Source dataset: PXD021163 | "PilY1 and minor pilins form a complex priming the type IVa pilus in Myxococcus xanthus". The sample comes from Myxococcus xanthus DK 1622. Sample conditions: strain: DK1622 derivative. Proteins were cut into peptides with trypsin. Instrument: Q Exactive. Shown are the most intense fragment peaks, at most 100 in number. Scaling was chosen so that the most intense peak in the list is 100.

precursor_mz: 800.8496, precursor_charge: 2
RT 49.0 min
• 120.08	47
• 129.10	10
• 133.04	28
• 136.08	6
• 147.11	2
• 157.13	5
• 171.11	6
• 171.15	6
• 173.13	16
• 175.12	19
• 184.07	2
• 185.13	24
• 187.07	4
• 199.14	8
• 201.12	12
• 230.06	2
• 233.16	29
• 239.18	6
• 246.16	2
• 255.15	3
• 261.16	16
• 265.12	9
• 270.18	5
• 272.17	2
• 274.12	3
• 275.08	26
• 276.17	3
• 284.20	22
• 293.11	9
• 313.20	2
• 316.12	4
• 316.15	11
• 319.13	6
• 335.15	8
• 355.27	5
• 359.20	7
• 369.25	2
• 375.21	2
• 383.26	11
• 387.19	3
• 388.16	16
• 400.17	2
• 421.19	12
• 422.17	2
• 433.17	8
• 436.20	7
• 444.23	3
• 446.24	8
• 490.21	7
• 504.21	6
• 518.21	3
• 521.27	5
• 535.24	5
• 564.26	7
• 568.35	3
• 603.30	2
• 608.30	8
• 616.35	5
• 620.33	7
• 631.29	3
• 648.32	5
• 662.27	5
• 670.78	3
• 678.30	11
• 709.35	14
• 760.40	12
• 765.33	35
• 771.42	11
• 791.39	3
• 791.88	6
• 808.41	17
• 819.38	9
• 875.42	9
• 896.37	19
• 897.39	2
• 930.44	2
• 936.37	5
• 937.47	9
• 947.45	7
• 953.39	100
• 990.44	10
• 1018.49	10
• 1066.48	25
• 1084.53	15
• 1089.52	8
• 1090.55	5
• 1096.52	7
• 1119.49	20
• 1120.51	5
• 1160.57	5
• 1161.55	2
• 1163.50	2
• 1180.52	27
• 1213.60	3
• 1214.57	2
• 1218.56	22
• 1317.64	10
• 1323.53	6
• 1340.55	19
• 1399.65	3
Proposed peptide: FLC[Carbamidomethyl]NLGMSNQC[Carbamidomethyl]TR [0.90]
PTMs: carbamidomethylation on C3 and carbamidomethylation on C11
Monoisotopic mass: 1599.6956 Da
Cleavages seen: 11 of 12
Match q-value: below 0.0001
Residues the ladder does not order: F1-L2
What each peak is: {"120.08": "imm(F)", "133.04": "imm(C(cam))", "171.11": "internal-LG", "175.12": "y1", "233.16": "a2", "261.16": "b2", "274.12": "internal-LC[Carbamidomethyl]", "275.08": "internal-C[Carbamidomethyl]N", "276.17": "y2", "388.16": "internal-LC[Carbamidomethyl]N", "421.19": "b3", "436.20": "y3", "518.21": "b4-NH3", "535.24": "b4", "564.26": "y4", "631.29": "b5-NH3", "648.32": "b5", "662.27": "y11-NH3++", "670.78": "y11++", "678.30": "y5", "765.33": "y6", "896.37": "y7", "936.37": "y8-NH3", "953.39": "y8", "1066.48": "y9", "1163.50": "y10-NH3", "1180.52": "y10", "1323.53": "y11-NH3", "1340.55": "y11"}